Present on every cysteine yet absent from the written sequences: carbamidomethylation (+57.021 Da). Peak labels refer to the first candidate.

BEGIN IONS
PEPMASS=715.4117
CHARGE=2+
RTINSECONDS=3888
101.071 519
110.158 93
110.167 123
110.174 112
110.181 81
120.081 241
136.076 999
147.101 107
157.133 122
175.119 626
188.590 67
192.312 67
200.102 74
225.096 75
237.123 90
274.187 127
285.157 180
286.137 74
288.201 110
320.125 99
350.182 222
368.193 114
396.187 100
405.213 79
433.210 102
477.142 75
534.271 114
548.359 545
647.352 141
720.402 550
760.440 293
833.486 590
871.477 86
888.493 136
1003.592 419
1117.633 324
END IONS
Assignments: 175.12 y1, 288.20 y2, 548.36 y4, 720.40 y6, 833.49 y7, 1003.59 y9, 1117.63 y10, 157.13 a2, 200.10 int. AQ, 285.16 int. NGI, 286.14 int. LGD, 320.13 int. GDF, 433.21 int. LGDF, 101.07 immonium Q, 120.08 immonium F
Putative peptide: IAQNGILGDFIIR
Assignment confidence: 99%
Modifications: none | Calculated monoisotopic mass: 1428.8089 Da | Intensity explained: 58% | Bond coverage: 7 of 12 | Protein: Inter-alpha-trypsin inhibitor heavy chain H5 (ITIH5, Q86UX2) | Protein's organism: Homo sapiens | Precursor neutral mass: 1428.809 Da | Residues the ladder does not order: I1-Q3, G5-I6, G8-D9, F10-I11

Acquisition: The specimen is from Homo sapiens. Cryo-milled skin was extracted step-wise into a cellular fraction (NaCl/CHAPS), a soluble ECM fraction (chaotrope) and an insoluble ECM fraction (CNBr digest). Each fraction was digested by FASP with trypsin and analysed by nanoLC C18 120-min gradient on an LTQ Orbitrap Velos with top-20 CID. Sample conditions: material: skin, forearm (sun-exposed). Cleaved with trypsin. Analysis was carried out on LTQ Orbitrap Velos.